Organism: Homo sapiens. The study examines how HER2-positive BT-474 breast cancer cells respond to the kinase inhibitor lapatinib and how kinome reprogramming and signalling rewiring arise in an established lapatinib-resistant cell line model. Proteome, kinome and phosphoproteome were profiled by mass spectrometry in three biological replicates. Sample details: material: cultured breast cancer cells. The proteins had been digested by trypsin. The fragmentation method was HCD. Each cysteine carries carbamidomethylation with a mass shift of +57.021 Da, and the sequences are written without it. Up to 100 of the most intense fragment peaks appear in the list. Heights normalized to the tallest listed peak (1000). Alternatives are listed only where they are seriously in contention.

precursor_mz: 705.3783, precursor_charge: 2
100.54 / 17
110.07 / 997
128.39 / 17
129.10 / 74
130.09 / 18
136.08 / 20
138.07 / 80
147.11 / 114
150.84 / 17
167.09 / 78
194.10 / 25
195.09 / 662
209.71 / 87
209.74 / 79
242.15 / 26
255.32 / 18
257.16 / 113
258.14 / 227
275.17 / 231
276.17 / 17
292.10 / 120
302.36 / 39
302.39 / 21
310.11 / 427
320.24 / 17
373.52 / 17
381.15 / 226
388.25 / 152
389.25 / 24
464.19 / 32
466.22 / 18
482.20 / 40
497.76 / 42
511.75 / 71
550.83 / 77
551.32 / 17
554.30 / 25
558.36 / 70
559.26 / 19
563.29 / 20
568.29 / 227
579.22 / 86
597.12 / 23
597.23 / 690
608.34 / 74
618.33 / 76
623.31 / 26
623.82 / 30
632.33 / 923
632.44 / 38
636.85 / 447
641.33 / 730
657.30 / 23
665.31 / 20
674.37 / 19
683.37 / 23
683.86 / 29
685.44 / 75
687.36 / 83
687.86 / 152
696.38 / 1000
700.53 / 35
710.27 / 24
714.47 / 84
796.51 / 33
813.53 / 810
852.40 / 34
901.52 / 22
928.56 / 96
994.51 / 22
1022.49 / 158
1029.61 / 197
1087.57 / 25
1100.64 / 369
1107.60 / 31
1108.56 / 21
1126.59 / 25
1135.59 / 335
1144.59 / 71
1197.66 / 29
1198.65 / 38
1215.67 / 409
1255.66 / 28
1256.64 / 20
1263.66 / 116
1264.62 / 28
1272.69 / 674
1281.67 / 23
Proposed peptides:
#1 HGDATDVRGIIQK (confidence 0.99)
PTMs: none
Error: -0.2 ppm
Explained intensity: 80%
Organism: Homo sapiens
Measured neutral mass: 1408.742 Da
Residues whose order the peaks leave open: G9-I10
Matched peaks:
- 110.07: immonium H
- 129.10: y1-18
- 130.09: y1-17
- 147.11: y1
- 167.09: a2
- 195.09: b2
- 242.15: int. IQ
- 257.16: y2-18
- 258.14: y2-17
- 275.17: y2
- 292.10: b3-18
- 310.11: b3
- 381.15: b4
- 388.25: y3
- 464.19: b5-18
- 482.20: b5
- 511.75: b10(2+)
- 550.83: y10(2+)
- 558.36: y5
- 568.29: b11(2+)
- 579.22: b6-18
- 597.23: b6
- 608.34: y11(2+)
- 623.31: b12-18(2+)
- 623.82: b12-17(2+)
- 632.33: b12(2+)
- 636.85: y12(2+)
- 696.38: parent-18(2+)
- 714.47: y6
- 813.53: y7
- 928.56: y8
- 1029.61: y9
- 1100.64: y10
- 1107.60: a11
- 1135.59: b11
- 1197.66: y11-18
- 1198.65: y11-17
- 1215.67: y11
- 1255.66: y12-17
- 1272.69: y12